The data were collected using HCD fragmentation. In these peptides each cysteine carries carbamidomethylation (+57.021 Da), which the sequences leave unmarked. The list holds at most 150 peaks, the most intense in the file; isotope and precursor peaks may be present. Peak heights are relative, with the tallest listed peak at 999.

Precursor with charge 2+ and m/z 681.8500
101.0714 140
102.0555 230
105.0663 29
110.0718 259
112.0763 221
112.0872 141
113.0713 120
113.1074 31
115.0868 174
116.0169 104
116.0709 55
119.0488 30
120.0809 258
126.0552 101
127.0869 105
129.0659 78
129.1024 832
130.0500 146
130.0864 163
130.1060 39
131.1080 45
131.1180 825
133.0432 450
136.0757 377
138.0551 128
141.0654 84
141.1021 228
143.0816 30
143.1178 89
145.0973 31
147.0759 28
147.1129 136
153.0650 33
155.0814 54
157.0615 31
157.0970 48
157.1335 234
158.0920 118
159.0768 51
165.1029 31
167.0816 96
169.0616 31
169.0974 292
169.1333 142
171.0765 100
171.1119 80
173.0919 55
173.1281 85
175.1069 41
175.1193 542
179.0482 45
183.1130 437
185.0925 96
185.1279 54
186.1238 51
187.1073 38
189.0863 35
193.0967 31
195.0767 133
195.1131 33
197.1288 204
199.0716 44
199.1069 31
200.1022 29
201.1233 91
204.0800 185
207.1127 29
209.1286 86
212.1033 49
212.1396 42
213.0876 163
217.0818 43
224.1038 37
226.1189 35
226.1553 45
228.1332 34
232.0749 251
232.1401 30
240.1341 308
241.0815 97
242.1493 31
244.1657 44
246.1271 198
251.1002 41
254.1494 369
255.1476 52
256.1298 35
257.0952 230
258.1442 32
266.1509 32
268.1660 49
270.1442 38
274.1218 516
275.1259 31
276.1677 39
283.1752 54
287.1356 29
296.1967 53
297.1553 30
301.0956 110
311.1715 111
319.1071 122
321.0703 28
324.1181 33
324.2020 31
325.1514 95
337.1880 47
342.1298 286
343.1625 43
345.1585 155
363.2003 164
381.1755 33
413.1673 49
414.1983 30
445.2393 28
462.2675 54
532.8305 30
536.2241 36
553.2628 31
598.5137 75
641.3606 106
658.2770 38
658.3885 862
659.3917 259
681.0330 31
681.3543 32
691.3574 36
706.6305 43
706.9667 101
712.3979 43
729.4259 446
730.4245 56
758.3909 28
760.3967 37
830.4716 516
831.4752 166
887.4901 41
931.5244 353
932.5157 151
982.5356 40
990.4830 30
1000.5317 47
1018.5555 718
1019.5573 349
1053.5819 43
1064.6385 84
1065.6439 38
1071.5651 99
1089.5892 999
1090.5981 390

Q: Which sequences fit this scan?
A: {"LCASTTAPVVSTR": "90%"}

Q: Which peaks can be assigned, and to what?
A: y11+ 1089.59 | y6+ 658.39 | y10+ 1018.56 | y1+ 175.12 | b2+ 274.12 | y8+ 830.47 | Imm-C(cam) 133.04 | y7+ 729.43 | y11+ 13C 1090.60 | y9+ 931.52 | y10+ 13C 1019.56 | y6+ 13C 659.39 | a2+ 246.13 | y8+ 13C 831.48 | y3+ 363.20 | b3+ 345.16 | Imm-R-NH3 112.09 | internal-CAS 319.11 | y1-NH3+ 158.09 | internal-CAS-H2O 301.10 | y6-NH3+ 641.36 | y7+ 13C 730.42 | y4+ 462.27 | internal-PVV 296.20 | internal-APV 268.17 | y7-NH3+ 712.40 | y2+ 276.17 | internal-TAP 270.14 | b2+ 13C 275.13 | y4-NH3+ 445.24

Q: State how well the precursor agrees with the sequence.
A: theoretical_mz=681.8559; error=-8.7 ppm.